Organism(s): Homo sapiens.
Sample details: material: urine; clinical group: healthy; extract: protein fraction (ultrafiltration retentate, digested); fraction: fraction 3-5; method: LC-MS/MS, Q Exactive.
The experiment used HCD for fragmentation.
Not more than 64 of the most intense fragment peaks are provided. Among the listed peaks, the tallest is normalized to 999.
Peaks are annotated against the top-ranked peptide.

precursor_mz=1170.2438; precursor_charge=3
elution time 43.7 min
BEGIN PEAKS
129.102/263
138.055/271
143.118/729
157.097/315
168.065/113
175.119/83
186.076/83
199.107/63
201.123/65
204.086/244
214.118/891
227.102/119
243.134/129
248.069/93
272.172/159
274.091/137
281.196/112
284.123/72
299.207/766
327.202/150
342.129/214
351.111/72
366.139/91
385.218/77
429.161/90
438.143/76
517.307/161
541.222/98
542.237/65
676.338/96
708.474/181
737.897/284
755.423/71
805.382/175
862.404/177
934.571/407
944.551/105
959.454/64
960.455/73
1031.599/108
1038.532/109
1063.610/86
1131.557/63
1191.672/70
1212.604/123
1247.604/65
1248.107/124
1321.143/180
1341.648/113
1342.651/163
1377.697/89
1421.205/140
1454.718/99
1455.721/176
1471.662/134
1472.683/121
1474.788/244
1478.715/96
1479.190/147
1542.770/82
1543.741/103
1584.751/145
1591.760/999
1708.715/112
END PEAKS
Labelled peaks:
m/z 175.12: y1 +R
m/z 272.17: y2 +P
m/z 708.47: y6
m/z 934.57: y8 +PE
m/z 1063.61: y9 +E
m/z 1191.67: y10 +Q
m/z 1474.79: y13 +PGE
m/z 737.90: y13^2
m/z 1038.53: y18^2
m/z 1131.56: y20^2 +AD
m/z 1321.14: y23^2 +FTM
m/z 1377.70: y24^2 +I
m/z 1421.21: y25^2 +S
m/z 1478.72: y26^2 +D
m/z 1591.76: y28^2 +PE
m/z 157.10: b2 +GV
m/z 214.12: b3 +G
m/z 327.20: b4 +I
m/z 1247.60: b12
m/z 129.10: a2
m/z 299.21: a4
m/z 199.11: int(PE-CO)
m/z 201.12: int(SI)
m/z 227.10: int(PE)
m/z 284.12: int(PGE)
m/z 342.13: int(PED)
m/z 429.16: int(PEDS)
m/z 541.22: int(PGEQE)
Ranking: {"GVGIPEDSIFTMADRGEC(+57.02)VPGEQEPEPILIPR": "firm, 99%"}
Modified residues: carbamidomethylation on C18; Formula: C152H242N40O51S2; Theoretical neutral mass: 3507.7014 Da; Neutral mass: 3507.710 Da; Residues the ladder does not order: G1-V2, P5-E6, F10-M12, A13-D14, R15-V19, P20-E22, P25-E26, P27-I30